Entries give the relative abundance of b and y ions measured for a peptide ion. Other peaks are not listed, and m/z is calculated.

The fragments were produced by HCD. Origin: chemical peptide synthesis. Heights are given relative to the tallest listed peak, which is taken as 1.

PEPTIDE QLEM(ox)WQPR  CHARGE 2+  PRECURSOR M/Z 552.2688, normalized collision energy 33
733.345[1.00] y5 / 175.119[0.79] y1 / 272.172[0.39] y2 / 242.150[0.35] b2 / 862.388[0.30] y6 / 371.193[0.05] b3 /
832.366[0.04] b6

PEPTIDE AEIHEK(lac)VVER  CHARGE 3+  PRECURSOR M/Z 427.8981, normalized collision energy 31
484.762[1.00] y7^2+ / 175.119[0.75] y1 / 831.457[0.63] y6 / 541.304[0.56] y8^2+ / 403.230[0.56] y3 / 226.119[0.43] b4^2+ /
201.087[0.39] b2 / 605.825[0.37] y9^2+ / 502.298[0.32] y4 / 304.162[0.31] y2 / 702.414[0.22] y5 / 780.389[0.16] b6 /
390.698[0.09] b6^2+ / 968.516[0.05] y7 / 879.457[0.03] b7 / 451.230[0.03] b4 / 351.711[0.02] y5^2+ / 314.171[0.02] b3 /
290.640[0.01] b5^2+ / 251.653[0.01] y4^2+

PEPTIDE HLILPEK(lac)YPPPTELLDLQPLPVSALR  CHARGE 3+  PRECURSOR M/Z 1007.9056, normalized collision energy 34
852.530[1.00] y8 / 1066.593[0.51] b8 / 642.393[0.19] y6 / 980.589[0.18] y9 / 477.318[0.14] b4 / 1208.700[0.12] y11 /
1093.673[0.11] y10 / 364.234[0.09] b3 / 175.119[0.09] y1 / 251.150[0.09] b2 / 903.530[0.08] b7 / 1163.646[0.05] b9 /
1321.784[0.04] y12 / 978.562[0.04] y18^2+ / 930.035[0.04] y17^2+ / 446.272[0.03] y4 / 321.700[0.03] y6^2+ / 582.327[0.03] b9^2+ /
1434.868[0.02] y13 / 1587.842[0.02] b13 / 359.240[0.02] y3 / 1458.799[0.02] b12 / 1190.662[0.01] b20^2+ / 755.477[0.01] y7 /
1762.011[0.01] y16 / 1260.699[0.01] b10 / 794.424[0.01] b13^2+ / 452.269[0.01] b7^2+ / 630.853[0.01] b10^2+ / 288.203[0.01] y2

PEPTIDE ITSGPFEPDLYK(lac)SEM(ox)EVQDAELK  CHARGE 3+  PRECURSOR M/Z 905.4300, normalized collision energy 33
1294.583[1.00] y11 / 703.362[0.76] y6 / 802.430[0.69] y7 / 575.304[0.60] y5 / 931.473[0.58] y8 / 260.197[0.55] y2 /
732.356[0.55] b7 / 1078.509[0.53] y9 / 460.277[0.52] y4 / 147.113[0.49] y1 / 215.139[0.44] b2 / 1284.589[0.37] b22^2+ /
1207.551[0.33] y10 / 1220.583[0.32] b11 / 1057.520[0.30] b10 / 389.239[0.30] y3 / 1494.699[0.23] y12 / 944.436[0.19] b9 /
288.155[0.12] y5^2+ / 991.967[0.12] y16^2+ / 603.314[0.10] b6 / 1006.464[0.10] b17^2+ / 359.193[0.08] b4 / 539.758[0.08] y9^2+ /
1657.763[0.07] y13 / 1178.549[0.06] y19^2+ / 1420.699[0.06] b12 / 747.853[0.04] y12^2+ / 1982.926[0.04] y16 / 829.385[0.04] y13^2+ /
456.245[0.03] b5 / 302.171[0.02] b3

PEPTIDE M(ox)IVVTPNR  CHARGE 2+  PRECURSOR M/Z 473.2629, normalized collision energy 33
685.399[1.00] y6 / 586.331[0.70] y5 / 175.119[0.65] y1 / 487.262[0.29] y4 / 261.127[0.25] b2 / 360.195[0.22] b3 /
386.215[0.19] y3 / 798.483[0.10] y7 / 560.311[0.09] b5 / 459.264[0.02] b4 / 289.162[0.01] y2

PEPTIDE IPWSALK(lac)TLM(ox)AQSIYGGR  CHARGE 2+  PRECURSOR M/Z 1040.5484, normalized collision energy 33
175.119[1.00] y1 / 452.225[0.63] y4 / 555.293[0.61] b5 / 1212.604[0.51] y11 / 211.144[0.47] b2 / 851.437[0.45] y8 /
289.162[0.44] y3 / 652.341[0.42] y6 / 1111.556[0.24] y10 / 780.400[0.24] y7

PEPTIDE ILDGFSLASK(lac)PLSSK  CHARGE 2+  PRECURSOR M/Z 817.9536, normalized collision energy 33
531.314[1.00] y5 / 889.499[0.36] y8 / 1089.615[0.31] y10 / 321.177[0.21] y3 / 227.175[0.18] b2 / 1002.583[0.17] y9 /
1408.732[0.15] y13 / 731.430[0.15] y6 / 234.145[0.10] y2 / 147.113[0.10] y1 / 1293.705[0.09] y12 / 904.477[0.09] b9 /
342.202[0.08] b3 / 1236.683[0.07] y11 / 399.224[0.04] b4 / 1521.816[0.03] y14 / 746.408[0.02] b7

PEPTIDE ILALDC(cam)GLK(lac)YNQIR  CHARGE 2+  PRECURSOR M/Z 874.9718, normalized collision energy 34
227.175[1.00] b2 / 175.119[0.89] y1 / 693.368[0.25] y5 / 893.484[0.23] y6 / 298.213[0.19] b3 / 288.203[0.19] y2 /
1063.589[0.16] y8 / 530.305[0.13] y4

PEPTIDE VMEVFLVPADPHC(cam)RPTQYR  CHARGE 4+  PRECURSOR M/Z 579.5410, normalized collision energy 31
749.354[1.00] y12^2+ / 607.796[0.77] y9^2+ / 175.119[0.28] y1 / 499.905[0.26] y12^3+ / 466.241[0.19] y3 / 360.159[0.17] b3 /
798.889[0.16] y13^2+ / 231.116[0.15] b2 / 373.182[0.15] y8^3+ / 490.740[0.10] y7^2+ / 665.309[0.08] y10^2+ / 459.227[0.08] b4 /
928.965[0.08] y15^2+ / 559.270[0.07] y8^2+ / 405.533[0.07] y9^3+ / 338.182[0.06] y2 / 606.296[0.05] b5 / 855.431[0.05] y14^2+ /
532.928[0.04] y13^3+ / 700.828[0.04] y11^2+ / 719.380[0.02] b6 / 820.442[0.02] y6 / 986.538[0.02] b9 / 748.357[0.01] b13^2+ /
915.501[0.01] b8 / 617.308[0.01] b16^3+ / 664.341[0.01] y5 / 714.348[0.01] b18^3+ / 1198.618[0.01] b11

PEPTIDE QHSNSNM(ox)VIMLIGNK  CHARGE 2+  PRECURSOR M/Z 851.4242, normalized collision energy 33
318.177[1.00] y3 / 431.261[0.59] y4 / 675.386[0.47] y6 / 147.113[0.44] y1 / 544.345[0.39] y5 / 261.156[0.36] y2 /
266.125[0.35] b2 / 788.470[0.18] y7 / 514.235[0.15] b9^2+ / 1436.724[0.13] y13 / 353.157[0.13] b3 / 1027.463[0.10] b9 /
887.538[0.09] y8 / 1158.503[0.09] b10 / 457.693[0.09] b8^2+ / 914.378[0.08] b8 / 408.159[0.07] b7^2+

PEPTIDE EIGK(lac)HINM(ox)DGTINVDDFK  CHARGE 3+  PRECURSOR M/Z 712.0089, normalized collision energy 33
737.346[1.00] y6 / 294.181[0.80] y2 / 850.430[0.53] y7 / 147.113[0.42] y1 / 524.235[0.39] y4 / 409.208[0.28] y3 /
623.304[0.28] y5 / 1008.500[0.19] y9 / 951.478[0.18] y8 / 1123.527[0.17] y10 / 243.134[0.13] b2 / 946.446[0.10] y16^2+ /
756.362[0.10] b13^2+ / 637.330[0.09] b5 / 750.414[0.09] b6 / 1384.605[0.05] y12 / 817.878[0.05] y14^2+ / 864.457[0.04] b7 /
1126.520[0.04] b9 / 312.155[0.03] y5^2+ / 1284.589[0.03] b11 / 300.155[0.03] b3